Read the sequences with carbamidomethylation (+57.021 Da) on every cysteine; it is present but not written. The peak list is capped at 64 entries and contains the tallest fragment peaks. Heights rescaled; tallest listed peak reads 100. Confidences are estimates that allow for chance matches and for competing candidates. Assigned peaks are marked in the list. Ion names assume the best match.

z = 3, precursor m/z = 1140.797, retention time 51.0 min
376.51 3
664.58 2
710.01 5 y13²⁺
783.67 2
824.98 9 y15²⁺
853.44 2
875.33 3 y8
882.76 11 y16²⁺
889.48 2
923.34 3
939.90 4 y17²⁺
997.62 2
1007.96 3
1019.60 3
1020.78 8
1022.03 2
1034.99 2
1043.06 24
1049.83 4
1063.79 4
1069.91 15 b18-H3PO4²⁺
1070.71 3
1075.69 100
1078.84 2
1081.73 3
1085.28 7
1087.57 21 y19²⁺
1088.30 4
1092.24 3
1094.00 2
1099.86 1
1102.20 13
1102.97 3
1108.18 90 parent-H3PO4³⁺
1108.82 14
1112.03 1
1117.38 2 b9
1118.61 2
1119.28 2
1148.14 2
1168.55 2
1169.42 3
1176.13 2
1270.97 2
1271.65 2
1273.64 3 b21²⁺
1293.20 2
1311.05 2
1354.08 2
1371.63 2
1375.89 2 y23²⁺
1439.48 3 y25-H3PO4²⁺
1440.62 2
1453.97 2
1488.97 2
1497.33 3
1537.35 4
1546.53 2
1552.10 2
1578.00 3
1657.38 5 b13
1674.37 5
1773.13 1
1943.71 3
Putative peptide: AFNLHSLS(ph)S(ph)ES(ph)EDDTEHPVPIIVSNDDGR (fair, 65%) or AFNLHS(ph)LS(ph)SES(ph)EDDTEHPVPIIVSNDDGR (speculative, 15%) or AFNLHS(ph)LSS(ph)ES(ph)EDDTEHPVPIIVSNDDGR (speculative, 15%)
From protein: Serine/threonine-protein kinase LMTK2 (Lmtk2, Q3TYD6) | Species: Mus musculus | Precursor neutral mass: 3419.369 Da

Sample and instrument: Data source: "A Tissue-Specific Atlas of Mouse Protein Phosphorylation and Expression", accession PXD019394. The sample was taken from Mus musculus. The enzyme used for digestion was trypsin. MS2 spectra: CID, acquired on LTQ Orbitrap. Fragment m/z values are accurate only to about 0.5.